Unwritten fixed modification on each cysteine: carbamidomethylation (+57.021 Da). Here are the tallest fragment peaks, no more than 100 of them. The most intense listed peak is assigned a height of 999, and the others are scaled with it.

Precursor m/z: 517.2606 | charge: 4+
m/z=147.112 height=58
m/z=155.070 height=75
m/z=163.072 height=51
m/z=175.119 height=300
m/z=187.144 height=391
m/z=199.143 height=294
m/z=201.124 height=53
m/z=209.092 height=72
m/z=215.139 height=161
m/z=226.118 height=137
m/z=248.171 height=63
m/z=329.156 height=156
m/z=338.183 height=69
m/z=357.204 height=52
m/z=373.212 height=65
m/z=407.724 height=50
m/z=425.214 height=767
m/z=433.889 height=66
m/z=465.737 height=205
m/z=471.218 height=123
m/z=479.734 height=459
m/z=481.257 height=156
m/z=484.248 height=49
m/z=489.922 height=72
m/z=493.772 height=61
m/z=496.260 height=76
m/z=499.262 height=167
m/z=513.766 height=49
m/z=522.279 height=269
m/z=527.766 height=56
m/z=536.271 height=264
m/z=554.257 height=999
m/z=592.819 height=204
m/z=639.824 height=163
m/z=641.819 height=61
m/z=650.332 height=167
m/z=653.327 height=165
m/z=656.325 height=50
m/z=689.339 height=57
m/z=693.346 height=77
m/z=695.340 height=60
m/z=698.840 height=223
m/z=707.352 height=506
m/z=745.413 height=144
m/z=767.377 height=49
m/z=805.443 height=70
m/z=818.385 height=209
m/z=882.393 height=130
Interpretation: NKNAQHQHILN(+0.98)NVESYR
Assignment confidence: 95%
Other possibilities: NKNAQHQHILNN(+0.98)VESYR (5%)
Mods: deamidation on N11
Molecular formula: C87H136N30O29
Calculated mass: 2065.0089 Da
Precursor error: +2.1 ppm
Backbone bonds with an ion: 10 of 16
Neutral mass: 2065.013 Da
Stretches of unproven order: N1-H6, Q7-H8
Identified fragments (best match): 175.119 (y1), 226.118 (b2-NH3), 338.183 (y2), 425.214 (y3), 433.889 (b11(3+)), 471.218 (b8-NH3(2+)), 479.734 (b8(2+)), 527.766 (b9-NH3(2+)), 536.271 (b9(2+)), 554.257 (y4), 592.819 (b10(2+)), 641.819 (b11-NH3(2+)), 650.332 (b11(2+)), 653.327 (y5), 689.339 (p(3+)), 693.346 (b6), 698.840 (b12-NH3(2+)), 707.352 (b12(2+)), 767.377 (y6), 882.393 (y7)

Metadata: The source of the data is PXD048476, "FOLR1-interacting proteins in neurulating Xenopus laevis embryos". Sample organism: Xenopus laevis. The protease here was trypsin. The mass spectrometer was Q Exactive.